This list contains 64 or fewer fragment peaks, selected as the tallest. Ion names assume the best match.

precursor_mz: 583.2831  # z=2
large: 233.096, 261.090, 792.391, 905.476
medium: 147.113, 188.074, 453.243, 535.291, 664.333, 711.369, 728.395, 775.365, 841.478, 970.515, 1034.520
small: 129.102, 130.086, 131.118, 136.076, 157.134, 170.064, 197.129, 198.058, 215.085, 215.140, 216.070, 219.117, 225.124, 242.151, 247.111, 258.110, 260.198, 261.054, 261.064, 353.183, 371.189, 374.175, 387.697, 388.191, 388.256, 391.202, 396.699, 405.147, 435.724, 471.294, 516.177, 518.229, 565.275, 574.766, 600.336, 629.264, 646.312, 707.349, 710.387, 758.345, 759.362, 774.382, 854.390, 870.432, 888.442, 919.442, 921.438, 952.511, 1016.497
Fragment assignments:
- 129.102: y1-18
- 130.086: y1-17
- 147.113: y1
- 233.096: a2
- 242.151: internal-IQ
- 258.110: internal-QE
- 260.198: y2
- 261.090: b2
- 374.175: b3
- 387.697: y6-18(2+)
- 388.191: y6-17(2+)
- 388.256: y3
- 396.699: y6(2+)
- 405.147: internal-QEM[Oxidation]
- 453.243: y7(2+)
- 471.294: y4-64
- 518.229: internal-IQEM[Oxidation]
- 535.291: y4
- 574.766: precursor-17(2+)
- 600.336: y5-64
- 664.333: y5
- 728.395: y6-64
- 774.382: y6-18
- 775.365: y6-17
- 792.391: y6
- 841.478: y7-64
- 888.442: y7-17
- 905.476: y7
- 970.515: y8-64
- 1034.520: y8
Sequence: MEIQEM[Oxidation]QLK (confidence 0.99)
Modifications: oxidation on M6; Formula: C48H84N12O17S2; Calculated mass: 1164.5519 Da; Precursor mass error: -0.2 ppm; Explained intensity: 80%; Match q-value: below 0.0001

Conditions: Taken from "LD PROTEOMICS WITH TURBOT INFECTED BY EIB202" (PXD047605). The sample was prepared from Scophthalmus maximus. Enzyme: trypsin. Precursors were fragmented using HCD; instrument: Q Exactive HF.